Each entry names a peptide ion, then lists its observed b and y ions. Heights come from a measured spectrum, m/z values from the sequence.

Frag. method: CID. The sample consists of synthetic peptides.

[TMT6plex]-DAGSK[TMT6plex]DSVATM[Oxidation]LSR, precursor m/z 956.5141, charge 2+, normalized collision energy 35
m=345.1971 h=6 (b1); m=416.2343 h=1 (b2); m=473.2557 h=1 (b3); m=560.2878 h=1 (b4); m=609.8401 h=1 (b8²⁺); m=645.3587 h=4 (b9²⁺);
m=676.8739 h=1 (y10²⁺); m=694.3552 h=3 (y6); m=748.9006 h=3 (y12²⁺); m=769.4003 h=1 (b11²⁺); m=784.4192 h=100 (y13²⁺); m=793.4236 h=3 (y7);
m=825.9423 h=4 (b12²⁺); m=869.4583 h=3 (b13²⁺); m=880.4557 h=42 (y8); m=917.5457 h=6 (b5); m=995.4826 h=4 (y9); m=1032.5726 h=65 (b6);
m=1218.6731 h=5 (b8); m=1289.7102 h=3 (b9); m=1390.7578 h=1 (b10); m=1567.8312 h=4 (y13); m=1737.9093 h=3 (b13)

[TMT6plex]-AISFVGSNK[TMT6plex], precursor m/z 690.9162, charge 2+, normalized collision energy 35
m=301.2073 h=47 (b1); m=376.2757 h=16 (y1); m=414.2914 h=43 (b2); m=490.3187 h=13 (y2); m=501.3234 h=35 (b3); m=577.3507 h=19 (y3);
m=634.3721 h=100 (y4); m=648.3918 h=48 (b4); m=733.4406 h=52 (y5); m=747.4603 h=59 (b5); m=804.4817 h=17 (b6); m=880.5090 h=37 (y6);
m=891.5137 h=10 (b7); m=967.5410 h=95 (y7); m=1005.5566 h=11 (b8); m=1080.6251 h=47 (y8)

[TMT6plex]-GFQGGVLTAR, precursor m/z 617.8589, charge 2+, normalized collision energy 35
m=175.1190 h=13 (y1); m=246.1561 h=4 (y2); m=287.1917 h=22 (b1); m=347.2037 h=6 (y3); m=434.2601 h=22 (b2); m=460.2878 h=16 (y4);
m=559.3562 h=4 (y5); m=562.3187 h=31 (b3); m=619.3401 h=3 (b4); m=673.3992 h=38 (y7); m=676.3616 h=44 (b5); m=775.4300 h=100 (b6);
m=801.4577 h=28 (y8); m=888.5141 h=53 (b7); m=948.5261 h=19 (y9); m=989.5618 h=25 (b8); m=1060.5989 h=50 (b9)

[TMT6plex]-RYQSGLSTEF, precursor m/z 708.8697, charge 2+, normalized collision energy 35
m=295.1288 h=2 (y2); m=386.2713 h=8 (b1); m=396.1765 h=1 (y3); m=411.2270 h=5 (b5²⁺); m=467.7690 h=11 (b6²⁺); m=483.2086 h=1 (y4);
m=511.2850 h=12 (b7²⁺); m=549.3347 h=4 (b2); m=561.8089 h=37 (b8²⁺); m=596.2926 h=3 (y5); m=626.3302 h=100 (b9²⁺); m=653.3141 h=1 (y6);
m=677.3932 h=30 (b3); m=740.3461 h=1 (y7); m=764.4252 h=3 (b4); m=821.4467 h=5 (b5); m=934.5308 h=17 (b6); m=1021.5628 h=10 (b7);
m=1122.6105 h=6 (b8); m=1251.6531 h=3 (b9)

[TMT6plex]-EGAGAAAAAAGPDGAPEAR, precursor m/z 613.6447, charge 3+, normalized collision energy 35
m=246.1561 h=4 (y2); m=406.6985 h=58 (y8²⁺); m=416.2343 h=7 (b2); m=435.2092 h=31 (y9²⁺); m=470.7278 h=15 (y10²⁺); m=472.2514 h=69 (y4);
m=487.2714 h=9 (b3); m=506.2463 h=5 (y11²⁺); m=541.7649 h=5 (y12²⁺); m=543.2885 h=13 (y5); m=544.2928 h=4 (b4); m=577.2834 h=9 (y13²⁺);
m=600.3100 h=13 (y6); m=676.8313 h=4 (y16²⁺); m=686.3671 h=5 (b6); m=712.3499 h=11 (y17²⁺); m=740.8606 h=2 (y18²⁺); m=757.4042 h=7 (b7);
m=812.3897 h=100 (y8); m=828.4413 h=9 (b8); m=869.4112 h=82 (y9); m=899.4784 h=9 (b9); m=940.4483 h=15 (y10); m=970.5155 h=16 (b10);
m=1011.4854 h=4 (y11); m=1027.5370 h=20 (b11)

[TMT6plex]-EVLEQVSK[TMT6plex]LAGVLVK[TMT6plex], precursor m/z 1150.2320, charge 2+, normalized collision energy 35
m=359.2128 h=18 (b1); m=376.2757 h=54 (y1); m=458.2812 h=26 (b2); m=475.3441 h=34 (y2); m=571.3653 h=27 (b3); m=588.4282 h=59 (y3);
m=643.4522 h=5 (y8²⁺); m=686.4160 h=27 (b8²⁺); m=687.4966 h=18 (y4); m=700.4079 h=48 (b4); m=736.5024 h=7 (y10²⁺); m=742.9581 h=24 (b9²⁺);
m=744.5181 h=66 (y5); m=778.4766 h=33 (b10²⁺); m=800.5317 h=27 (y11²⁺); m=806.9874 h=44 (b11²⁺); m=815.5552 h=64 (y6); m=828.4664 h=65 (b5);
m=856.5215 h=59 (b12²⁺); m=865.0530 h=13 (y12²⁺); m=913.0636 h=100 (b13²⁺); m=921.5950 h=10 (y13²⁺); m=927.5349 h=50 (b6); m=928.6393 h=68 (y7);
m=962.5978 h=50 (b14²⁺); m=971.1293 h=57 (y14²⁺); m=1014.5669 h=24 (b7); m=1285.8972 h=22 (y8); m=1371.8248 h=53 (b8); m=1372.9292 h=94 (y9);
m=1471.9976 h=27 (y10); m=1484.9088 h=61 (b9); m=1555.9459 h=63 (b10); m=1600.0562 h=22 (y11); m=1612.9674 h=26 (b11); m=1712.0359 h=58 (b12);
m=1729.0988 h=14 (y12); m=1825.1199 h=34 (b13); m=1842.1829 h=10 (y13); m=1924.1884 h=42 (b14); m=1941.2512 h=6 (y14)

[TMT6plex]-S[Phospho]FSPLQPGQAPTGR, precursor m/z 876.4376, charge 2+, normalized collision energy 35
m=343.6826 h=3 (y7²⁺); m=397.1686 h=4 (b1); m=430.2408 h=11 (y4); m=456.2383 h=2 (y9²⁺); m=501.2780 h=7 (y5); m=512.7803 h=1 (y10²⁺);
m=544.2370 h=3 (b2); m=561.3067 h=3 (y11²⁺); m=629.3365 h=4 (y6); m=631.2690 h=7 (b3); m=678.3569 h=2 (y13²⁺); m=686.3580 h=4 (y7);
m=728.3218 h=6 (b4); m=783.4108 h=100 (y8); m=841.4058 h=20 (b5); m=911.4694 h=12 (y9); m=969.4644 h=39 (b6); m=1024.5535 h=6 (y10);
m=1066.5172 h=2 (b7); m=1121.6062 h=42 (y11); m=1123.5387 h=4 (b8); m=1208.6382 h=12 (y12); m=1251.5972 h=5 (b9); m=1322.6343 h=7 (b10);
m=1355.7067 h=11 (y13); m=1577.7562 h=5 (b13)

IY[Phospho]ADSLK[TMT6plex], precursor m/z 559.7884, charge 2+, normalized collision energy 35
m=357.1210 h=49 (b2); m=376.2757 h=100 (y1); m=381.7316 h=3 (y5²⁺); m=428.1581 h=21 (b3); m=489.3598 h=47 (y2); m=503.2464 h=10 (y6²⁺);
m=543.1851 h=45 (b4); m=576.3918 h=33 (y3); m=630.2171 h=17 (b5); m=691.4188 h=28 (y4); m=743.3011 h=24 (b6); m=762.4559 h=72 (y5);
m=1005.4855 h=7 (y6)

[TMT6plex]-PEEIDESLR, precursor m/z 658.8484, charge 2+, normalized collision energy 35
m=288.2030 h=2 (y2); m=375.2350 h=18 (y3); m=456.2656 h=14 (b2); m=504.2776 h=84 (y4); m=585.3082 h=16 (b3); m=619.3046 h=2 (y5);
m=698.3922 h=10 (b4); m=732.3887 h=12 (y6); m=813.4192 h=100 (b5); m=861.4312 h=13 (y7); m=942.4617 h=24 (b6); m=990.4738 h=2 (y8);
m=1029.4938 h=13 (b7); m=1142.5779 h=10 (b8)

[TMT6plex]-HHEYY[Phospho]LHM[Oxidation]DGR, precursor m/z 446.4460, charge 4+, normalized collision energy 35
m=232.1404 h=4 (y2); m=252.6477 h=3 (b2²⁺); m=317.1689 h=5 (b3²⁺); m=347.1674 h=1 (y3); m=367.2291 h=11 (b1); m=430.5270 h=100 (b7³⁺);
m=472.8516 h=14 (y10³⁺); m=479.5388 h=1 (b8³⁺); m=494.2028 h=3 (y4); m=504.2880 h=2 (b2); m=517.8812 h=3 (b9³⁺); m=520.2155 h=2 (b5²⁺);
m=575.7230 h=6 (y8²⁺); m=576.7575 h=2 (b6²⁺); m=631.2617 h=6 (y5); m=640.2443 h=1 (y9²⁺)

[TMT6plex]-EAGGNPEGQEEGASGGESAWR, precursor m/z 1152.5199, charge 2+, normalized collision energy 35
m=359.2128 h=15 (b1); m=361.1983 h=3 (y2); m=430.2499 h=16 (b2); m=432.2354 h=1 (y3); m=487.2714 h=19 (b3); m=519.2674 h=19 (y4);
m=544.2928 h=9 (b4); m=618.2680 h=2 (y12²⁺); m=648.3100 h=5 (y5); m=658.3358 h=61 (b5); m=705.3315 h=2 (y6); m=755.3885 h=2 (b6);
m=762.3529 h=11 (y7); m=823.8557 h=8 (y16²⁺); m=849.3849 h=20 (y8); m=884.4312 h=60 (b7); m=920.4221 h=9 (y9); m=937.8986 h=4 (y19²⁺);
m=941.4526 h=9 (b8); m=977.4435 h=100 (y10); m=1069.5111 h=23 (b9); m=1106.4861 h=54 (y11); m=1198.5537 h=18 (b10); m=1235.5287 h=27 (y12);
m=1327.5963 h=37 (b11); m=1363.5873 h=10 (y13); m=1384.6178 h=4 (b12); m=1420.6088 h=82 (y14); m=1455.6549 h=14 (b13); m=1542.6870 h=9 (b14);
m=1549.6514 h=5 (y15); m=1646.7041 h=56 (y16); m=1760.7471 h=6 (y17); m=1785.7725 h=20 (b17); m=1817.7686 h=2 (y18); m=1874.7899 h=13 (y19);
m=1945.8270 h=10 (y20)

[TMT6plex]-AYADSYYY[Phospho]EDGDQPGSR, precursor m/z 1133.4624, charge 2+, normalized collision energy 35
m=416.2252 h=19 (y4); m=464.2707 h=15 (b2); m=535.3077 h=12 (b3); m=544.2838 h=76 (y5); m=650.3347 h=100 (b4); m=659.3107 h=2 (y6);
m=716.3322 h=80 (y7); m=737.3668 h=13 (b5); m=831.3591 h=16 (y8); m=866.3121 h=1 (y14²⁺); m=900.4301 h=20 (b6); m=901.8307 h=5 (y15²⁺);
m=960.4017 h=8 (y9); m=1063.4934 h=20 (b7); m=1203.4314 h=9 (y10); m=1306.5231 h=9 (b8); m=1366.4948 h=12 (y11); m=1435.5657 h=14 (b9);
m=1529.5581 h=8 (y12); m=1550.5925 h=80 (b10); m=1607.6140 h=3 (b11); m=1616.5901 h=61 (y13); m=1722.6410 h=79 (b12); m=1731.6171 h=8 (y14);
m=1802.6542 h=6 (y15); m=1850.6996 h=19 (b13); m=1947.7523 h=2 (b14); m=1965.7174 h=5 (y16)

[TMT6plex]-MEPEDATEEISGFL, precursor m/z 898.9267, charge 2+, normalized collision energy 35
m=279.1703 h=9 (y2); m=361.2107 h=9 (b1); m=423.2238 h=32 (y4); m=490.2533 h=36 (b2); m=536.3079 h=14 (y5); m=587.3060 h=9 (b3);
m=665.3505 h=36 (y6); m=716.3486 h=14 (b4); m=794.3931 h=23 (y7); m=831.3756 h=100 (b5); m=902.4127 h=14 (b6); m=966.4778 h=9 (y9);
m=1003.4604 h=32 (b7); m=1132.5029 h=55 (b8); m=1261.5455 h=45 (b9); m=1307.6001 h=18 (y12); m=1374.6296 h=77 (b10); m=1436.6427 h=5 (y13);
m=1461.6616 h=18 (b11); m=1518.6831 h=9 (b12)

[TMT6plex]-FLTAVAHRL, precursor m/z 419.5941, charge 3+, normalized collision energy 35
m=213.1346 h=12 (y3²⁺); m=248.6532 h=17 (y4²⁺); m=288.2030 h=8 (y2); m=298.1874 h=24 (y5²⁺); m=333.7059 h=11 (y6²⁺); m=377.2386 h=3 (b1);
m=384.2298 h=4 (y7²⁺); m=425.2619 h=33 (y3); m=485.2896 h=4 (b7²⁺); m=490.3227 h=10 (b2); m=496.2990 h=100 (y4); m=563.3401 h=2 (b8²⁺);
m=591.3704 h=15 (b3); m=595.3674 h=22 (y5); m=662.4075 h=78 (b4); m=666.4045 h=7 (y6); m=761.4759 h=14 (b5); m=832.5130 h=3 (b6)